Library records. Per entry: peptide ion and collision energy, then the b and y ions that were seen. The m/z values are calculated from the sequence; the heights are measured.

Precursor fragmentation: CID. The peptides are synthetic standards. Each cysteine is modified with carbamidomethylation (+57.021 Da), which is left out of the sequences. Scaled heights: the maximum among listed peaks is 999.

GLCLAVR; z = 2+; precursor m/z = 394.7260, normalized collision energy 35
171.1128 183 b2
175.1190 98 y1
274.1874 170 y2
309.6732 999 y5²⁺
331.1435 375 b3
345.2245 281 y3
366.2153 93 y6²⁺
444.2275 134 b4
458.3085 460 y4
515.2646 120 b5
614.3331 126 b6
618.3392 715 y5
731.4233 7 y6

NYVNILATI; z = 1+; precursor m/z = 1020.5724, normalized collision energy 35
304.1867 3 y3
377.1819 65 b3
417.2708 9 y4
491.2249 56 b4
530.3548 39 y5
604.3090 348 b5
644.3978 60 y6
717.3930 436 b6
743.4662 136 y7
788.4301 625 b7
889.4778 999 b8
906.5295 9 y8

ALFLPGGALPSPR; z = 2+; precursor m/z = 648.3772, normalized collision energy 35
185.1284 7 b2
272.1717 10 y2
320.6925 1 y6²⁺
332.1969 397 b3
349.2032 1 y7²⁺
359.2037 8 y3
377.7140 1 y8²⁺
426.2403 202 y9²⁺
445.2809 288 b4
456.2565 206 y4
542.3337 26 b5
556.3166 111 y11²⁺
569.3406 76 y5
599.3552 16 b6
612.8586 5 y12²⁺
640.3777 16 y6
656.3766 12 b7
697.3992 31 y7
727.4138 61 b8
754.4206 48 y8
840.4978 153 b9
851.4734 999 y9
937.5505 7 b10
964.5574 54 y10
1024.5826 14 b11
1111.6259 30 y11
1121.6354 1 b12
1224.7100 1 y12

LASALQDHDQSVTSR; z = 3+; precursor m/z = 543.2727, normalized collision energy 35
175.1190 2 y1
182.1030 1 y3²⁺
185.1284 81 b2
231.6372 3 y4²⁺
262.1510 6 y2
272.1605 21 b3
275.1532 3 y5²⁺
339.1825 4 y6²⁺
343.1976 12 b4
363.1987 48 y3
396.6960 4 y7²⁺
418.7167 2 b8²⁺
456.2816 22 b5
462.2671 27 y4
465.2254 31 y8²⁺
476.2302 541 b9²⁺
522.7389 103 y9²⁺
549.2991 39 y5
584.3402 26 b6
586.7682 108 y10²⁺
633.3097 13 b12²⁺
643.3102 260 y11²⁺
677.3577 12 y6
678.8287 159 y12²⁺
683.8335 11 b13²⁺
699.3672 5 b7
722.3448 999 y13²⁺
727.3495 10 b14²⁺
757.8633 202 y14²⁺
792.3846 7 y7
836.4261 1 b8
929.4435 3 y8
951.4531 2 b9
1044.4705 2 y9
1079.5116 1 b10
1166.5437 1 b11
1172.5291 1 y10
1265.6121 1 b12

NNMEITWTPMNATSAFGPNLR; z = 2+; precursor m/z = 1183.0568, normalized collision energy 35
360.1336 5 b3
402.2459 1 y3
489.1762 37 b4
499.2987 43 y4
517.2749 3 y10²⁺
556.3202 145 y5
574.2964 4 y11²⁺
602.2603 34 b5
688.3430 1 y13²⁺
703.3079 146 b6
703.3886 146 y6
738.8668 5 y14²⁺
774.4257 62 y7
861.4577 102 y8
882.4303 4 y16²⁺
889.3873 49 b7
962.5054 90 y9
990.4349 132 b8
1003.4937 14 y18²⁺
1033.5425 68 y10
1069.0139 15 y19²⁺
1087.4877 6 b9
1147.5854 55 y11
1218.5282 4 b10
1278.6260 21 y12
1332.5712 19 b11
1375.6787 999 y13
1403.6083 33 b12
1476.7263 682 y14
1504.6559 23 b13
1591.6880 16 b14
1662.7251 215 b15
1662.8057 215 y15
1763.8534 217 y16
1809.7935 107 b16
1866.8149 41 b17
1876.9374 38 y17

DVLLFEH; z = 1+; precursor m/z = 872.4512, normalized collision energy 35
285.1194 216 y2
328.1867 603 b3
432.1878 969 y3
441.2708 640 b4
545.2719 726 y4
588.3392 576 b5
658.3559 736 y5
717.3818 999 b6
757.4243 583 y6

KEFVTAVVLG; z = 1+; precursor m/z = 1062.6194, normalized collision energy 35
387.2602 7 y4
405.2133 7 b3
458.2973 2 y5
504.2816 30 b4
559.3450 4 y6
605.3293 23 b5
658.4134 23 y7
676.3665 79 b6
775.4349 371 b7
805.4818 2 y8
874.5033 683 b8
934.5244 3 y9
987.5873 999 b9

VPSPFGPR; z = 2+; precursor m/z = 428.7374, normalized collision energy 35
175.1190 3 y1
197.1284 83 b2
238.6344 14 y4²⁺
272.1717 7 y2
284.1605 66 b3
287.1608 115 y5²⁺
329.1932 71 y3
330.6768 155 y6²⁺
379.2032 999 y7²⁺
381.2133 3 b4
476.2616 50 y4
528.2817 7 b5
573.3143 268 y5
585.3031 3 b6
660.3464 273 y6
682.3559 1 b7
757.3992 81 y7

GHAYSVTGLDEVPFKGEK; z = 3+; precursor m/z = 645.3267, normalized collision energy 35
195.0876 57 b2
215.0977 2 b4²⁺
231.1396 1 y4²⁺
266.1248 56 b3
276.1554 7 y2
308.1479 2 b6²⁺
333.1768 27 y3
353.2001 77 y6²⁺
387.1825 26 b8²⁺
402.7343 78 y7²⁺
429.1881 34 b4
443.7245 17 b9²⁺
461.2718 23 y4
467.2556 38 y8²⁺
501.2380 31 b10²⁺
516.2201 26 b5
524.7691 35 y9²⁺
565.7593 71 b11²⁺
581.3112 28 y10²⁺
608.3402 27 y5
609.8219 41 y11²⁺
615.2885 72 b6
615.2935 72 b12²⁺
660.3457 67 y12²⁺
663.8199 5 b13²⁺
705.3930 558 y6
709.8799 48 y13²⁺
716.3362 43 b7
737.3541 38 b14²⁺
753.3959 152 y14²⁺
773.3577 61 b8
801.4016 11 b15²⁺
804.4614 66 y7
834.9276 419 y15²⁺
870.4462 999 y16²⁺
886.4418 56 b9
894.4336 57 b17²⁺
933.5040 57 y8
1001.4687 51 b10
1048.5310 81 y9
1130.5112 91 b11
1161.6150 6 y10
1218.6365 17 y11
1229.5797 42 b12
1319.6842 10 y12
1473.7009 1 b14
1505.7845 1 y14